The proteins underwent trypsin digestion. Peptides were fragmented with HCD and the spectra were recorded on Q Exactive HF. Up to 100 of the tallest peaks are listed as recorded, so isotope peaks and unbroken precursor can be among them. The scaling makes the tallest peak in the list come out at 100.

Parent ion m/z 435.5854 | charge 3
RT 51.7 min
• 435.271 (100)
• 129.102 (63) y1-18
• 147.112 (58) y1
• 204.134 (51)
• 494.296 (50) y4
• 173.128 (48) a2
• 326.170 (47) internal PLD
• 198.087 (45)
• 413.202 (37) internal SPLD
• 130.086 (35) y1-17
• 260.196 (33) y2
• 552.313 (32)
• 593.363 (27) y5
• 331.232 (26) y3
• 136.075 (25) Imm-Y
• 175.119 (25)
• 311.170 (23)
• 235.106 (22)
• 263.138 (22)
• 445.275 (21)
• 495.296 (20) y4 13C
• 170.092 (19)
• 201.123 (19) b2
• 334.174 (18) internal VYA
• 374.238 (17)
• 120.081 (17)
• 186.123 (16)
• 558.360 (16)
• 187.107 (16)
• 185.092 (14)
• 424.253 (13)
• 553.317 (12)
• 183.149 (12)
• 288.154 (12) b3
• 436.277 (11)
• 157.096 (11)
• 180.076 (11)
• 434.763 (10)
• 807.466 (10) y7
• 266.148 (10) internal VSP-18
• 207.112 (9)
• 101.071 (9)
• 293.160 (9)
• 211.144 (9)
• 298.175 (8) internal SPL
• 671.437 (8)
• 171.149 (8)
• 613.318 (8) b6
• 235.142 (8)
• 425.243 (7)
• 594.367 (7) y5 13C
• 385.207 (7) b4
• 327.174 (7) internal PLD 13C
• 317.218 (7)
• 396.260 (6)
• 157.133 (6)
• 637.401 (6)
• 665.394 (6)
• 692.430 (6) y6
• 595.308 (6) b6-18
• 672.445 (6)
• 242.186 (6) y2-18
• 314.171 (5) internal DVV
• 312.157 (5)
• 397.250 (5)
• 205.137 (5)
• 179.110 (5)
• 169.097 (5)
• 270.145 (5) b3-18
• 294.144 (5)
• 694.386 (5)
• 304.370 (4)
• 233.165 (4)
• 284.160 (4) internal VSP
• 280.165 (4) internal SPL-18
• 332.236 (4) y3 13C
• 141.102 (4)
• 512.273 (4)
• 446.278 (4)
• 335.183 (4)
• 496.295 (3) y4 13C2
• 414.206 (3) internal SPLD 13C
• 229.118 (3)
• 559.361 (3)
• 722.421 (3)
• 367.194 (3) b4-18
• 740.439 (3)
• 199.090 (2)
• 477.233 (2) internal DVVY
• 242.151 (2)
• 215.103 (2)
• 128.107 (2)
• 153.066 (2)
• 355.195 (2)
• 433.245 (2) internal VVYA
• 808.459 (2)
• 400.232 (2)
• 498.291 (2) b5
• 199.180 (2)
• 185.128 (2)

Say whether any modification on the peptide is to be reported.
Modifications to report: none.

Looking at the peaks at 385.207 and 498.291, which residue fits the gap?
Gap: 113.084 | Match: leucine or isoleucine (L/I) | Residue mass: 113.084

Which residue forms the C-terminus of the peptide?
Residue: lysine (K).

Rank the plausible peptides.
TVSPLDVVYALK 0.99